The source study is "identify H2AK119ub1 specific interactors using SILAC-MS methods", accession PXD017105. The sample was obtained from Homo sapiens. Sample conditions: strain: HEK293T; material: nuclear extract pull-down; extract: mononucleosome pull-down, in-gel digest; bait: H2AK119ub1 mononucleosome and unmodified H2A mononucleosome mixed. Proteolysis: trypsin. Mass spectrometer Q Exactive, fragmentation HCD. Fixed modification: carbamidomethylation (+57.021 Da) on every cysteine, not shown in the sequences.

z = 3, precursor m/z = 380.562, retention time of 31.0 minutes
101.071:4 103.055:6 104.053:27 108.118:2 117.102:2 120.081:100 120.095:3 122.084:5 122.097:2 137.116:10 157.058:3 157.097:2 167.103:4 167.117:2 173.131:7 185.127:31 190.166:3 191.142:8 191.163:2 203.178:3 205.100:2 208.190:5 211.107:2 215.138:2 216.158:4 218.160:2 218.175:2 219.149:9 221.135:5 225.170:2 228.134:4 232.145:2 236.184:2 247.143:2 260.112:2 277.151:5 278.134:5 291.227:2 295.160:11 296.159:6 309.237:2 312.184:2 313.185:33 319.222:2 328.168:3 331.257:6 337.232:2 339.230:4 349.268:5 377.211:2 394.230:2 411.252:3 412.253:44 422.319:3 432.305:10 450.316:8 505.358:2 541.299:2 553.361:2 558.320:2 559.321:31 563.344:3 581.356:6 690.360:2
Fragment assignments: {"185.13": "y1", "313.19": "y2", "157.10": "y2++", "412.25": "y3", "559.32": "y4", "690.36": "y5", "236.18": "b2", "349.27": "b3", "450.32": "b4", "581.36": "b5", "167.12": "y1-H2O", "296.16": "y2-NH3", "218.18": "b2-H2O", "331.26": "b3-H2O", "432.31": "b4-H2O", "563.34": "b5-H2O", "208.19": "a2", "422.32": "a4", "553.36": "a5", "215.14": "int(IT)", "219.15": "int(FV-CO)", "228.13": "int(VQ)", "247.14": "int(FV)", "101.07": "imm. Q", "104.05": "imm. M", "120.08": "imm. F"}
Possible peptides:
* K[+8.0142]VITMFVQR[+10.0083]	99%
PTMs: a heavy SILAC label on K1 and a heavy SILAC label on R9 | Elemental formula: C39[13C]12H88N8[15N]6O12S | Calculated monoisotopic mass: 1138.6652 Da | Share of listed intensity explained: 73% | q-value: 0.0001 | Order not shown by the fragments: K1-V2